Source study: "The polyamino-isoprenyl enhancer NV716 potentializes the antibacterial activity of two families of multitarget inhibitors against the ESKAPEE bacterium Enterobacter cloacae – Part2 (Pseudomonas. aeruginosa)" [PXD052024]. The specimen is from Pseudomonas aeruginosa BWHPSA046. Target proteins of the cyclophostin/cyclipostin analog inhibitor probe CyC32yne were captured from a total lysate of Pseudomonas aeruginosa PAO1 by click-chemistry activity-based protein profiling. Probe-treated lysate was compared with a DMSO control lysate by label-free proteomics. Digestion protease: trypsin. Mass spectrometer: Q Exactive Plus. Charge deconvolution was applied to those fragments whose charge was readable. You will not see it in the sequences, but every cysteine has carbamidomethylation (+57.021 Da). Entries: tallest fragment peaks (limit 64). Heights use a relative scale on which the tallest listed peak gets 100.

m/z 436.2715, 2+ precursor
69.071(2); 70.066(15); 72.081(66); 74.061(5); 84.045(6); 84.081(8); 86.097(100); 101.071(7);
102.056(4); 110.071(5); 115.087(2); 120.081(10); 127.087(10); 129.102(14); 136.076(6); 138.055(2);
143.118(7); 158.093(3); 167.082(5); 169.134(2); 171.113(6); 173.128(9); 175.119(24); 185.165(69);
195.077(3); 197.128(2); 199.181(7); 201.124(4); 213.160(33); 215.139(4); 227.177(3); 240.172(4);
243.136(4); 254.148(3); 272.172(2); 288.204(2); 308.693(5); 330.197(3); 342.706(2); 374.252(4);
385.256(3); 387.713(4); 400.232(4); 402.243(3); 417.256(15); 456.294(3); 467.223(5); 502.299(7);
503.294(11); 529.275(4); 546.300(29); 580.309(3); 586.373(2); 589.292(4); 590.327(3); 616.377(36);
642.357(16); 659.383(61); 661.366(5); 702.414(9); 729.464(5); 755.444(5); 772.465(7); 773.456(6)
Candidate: VLLEAK[Carbamyl]R (85%)
Explained intensity: 65%
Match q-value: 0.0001
Order taken from the database: A5-K6
Peak identities:
ion	m/z
imm V	72.081
imm E-H2O	84.045
imm L/I	86.097
imm E	102.056
y1-NH3+	158.093
y1+	175.119
a2+	185.165
internal LL-CO	199.181
b2+	213.160
internal LE-CO	215.139
internal LL	227.177
internal LE	243.136
y5++	330.197
y3-NH3+	400.232
y3+	417.256
y4-NH3+	529.275
y4+	546.300
y5-NH3+	642.357
y5+	659.383
y6-NH3+	755.444
y6+	772.465